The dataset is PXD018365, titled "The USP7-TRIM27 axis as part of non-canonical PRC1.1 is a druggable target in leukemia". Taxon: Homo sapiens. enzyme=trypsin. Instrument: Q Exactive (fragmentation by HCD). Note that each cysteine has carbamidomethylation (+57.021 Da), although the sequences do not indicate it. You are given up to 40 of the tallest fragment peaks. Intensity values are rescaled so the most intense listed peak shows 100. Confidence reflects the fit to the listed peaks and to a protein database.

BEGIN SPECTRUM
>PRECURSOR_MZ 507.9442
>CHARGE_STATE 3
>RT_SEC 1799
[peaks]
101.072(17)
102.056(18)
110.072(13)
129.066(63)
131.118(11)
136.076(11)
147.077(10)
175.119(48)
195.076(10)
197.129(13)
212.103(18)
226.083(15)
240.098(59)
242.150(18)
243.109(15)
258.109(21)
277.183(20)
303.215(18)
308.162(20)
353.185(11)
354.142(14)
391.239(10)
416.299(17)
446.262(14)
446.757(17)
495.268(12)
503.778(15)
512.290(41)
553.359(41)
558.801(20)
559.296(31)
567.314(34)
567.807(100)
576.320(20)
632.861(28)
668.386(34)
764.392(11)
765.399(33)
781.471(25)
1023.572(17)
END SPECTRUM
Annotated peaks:
mz,ion
175.119,y1+
303.215,y2+
416.299,y3+
553.359,y4+
277.183,y4++
668.386,y5+
781.471,y6+
391.239,y6++
1023.572,y8+
512.290,y8++
576.320,y9++
632.861,y10++
258.109,b2+
446.262,y7-H2O++
446.757,y7-NH3++
503.778,y8-NH3++
567.314,y9-H2O++
567.807,y9-NH3++
240.098,b2-H2O+
353.185,b3-H2O+
102.056,a1+
242.150,QI internal
243.109,QN internal
101.072,Imm-Q
110.072,Imm-H
Top candidate: EQIQNQLDHLKR
Probability: 99%
Elemental formula: C64H108N22O21 | Share of listed intensity explained: 70% | Backbone bonds with an ion: 9 of 11 | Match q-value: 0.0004 | Protein match: Zinc finger protein RFP (TRIM27, P14373) | Order not shown by the fragments: E1-Q2, N5-Q6